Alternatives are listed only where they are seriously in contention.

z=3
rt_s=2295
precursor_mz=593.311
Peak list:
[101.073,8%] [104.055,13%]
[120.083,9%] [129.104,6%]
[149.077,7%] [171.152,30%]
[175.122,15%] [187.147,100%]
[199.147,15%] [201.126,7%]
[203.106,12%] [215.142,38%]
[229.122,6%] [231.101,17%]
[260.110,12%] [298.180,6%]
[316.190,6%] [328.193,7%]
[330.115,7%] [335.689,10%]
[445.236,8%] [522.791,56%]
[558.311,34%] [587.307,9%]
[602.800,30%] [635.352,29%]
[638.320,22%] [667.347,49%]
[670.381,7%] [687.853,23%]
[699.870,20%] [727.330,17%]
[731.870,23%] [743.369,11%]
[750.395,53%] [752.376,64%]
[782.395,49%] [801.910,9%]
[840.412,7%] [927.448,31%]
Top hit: TLTEM[Oxidation]AAPSGFERPVR
Probability correct: 0.90
Not ruled out: -
Modified residues: oxidation on M5
Formula: C76H124N22O25S
Explained intensity: 62%
Cleavages seen: 6 of 15
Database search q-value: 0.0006
Precursor neutral mass: 1776.911 Da
Order taken from the database: T1-L2, M5-A6, P8-V15
Peaks accounted for: 175.122 = y1 | 522.791 = y9 2+ | 558.311 = y10 2+ | 667.347 = y12 2+ | 731.870 = y13 2+ | 782.395 = y14 2+ | 215.142 = b2 | 316.190 = b3 | 445.236 = b4 | 635.352 = y12-CH4SO 2+ | 699.870 = y13-CH4SO 2+ | 750.395 = y14-CH4SO 2+ | 298.180 = b3-H2O | 187.147 = a2 | 587.307 = prec-H2O 3+ | 203.106 = internal TE-CO | 231.101 = internal TE | 104.055 = Imm-M | 120.083 = Imm-F

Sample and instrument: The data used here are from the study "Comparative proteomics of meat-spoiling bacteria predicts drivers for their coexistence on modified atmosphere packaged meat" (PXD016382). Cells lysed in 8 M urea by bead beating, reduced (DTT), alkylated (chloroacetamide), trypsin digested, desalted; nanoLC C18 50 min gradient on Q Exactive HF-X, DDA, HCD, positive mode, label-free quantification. The sample: material: bacterial cells; medium: meat simulation medium; time: exponential growth phase. Protein digestion was performed with trypsin. Measured on Q Exactive HF-X (HCD).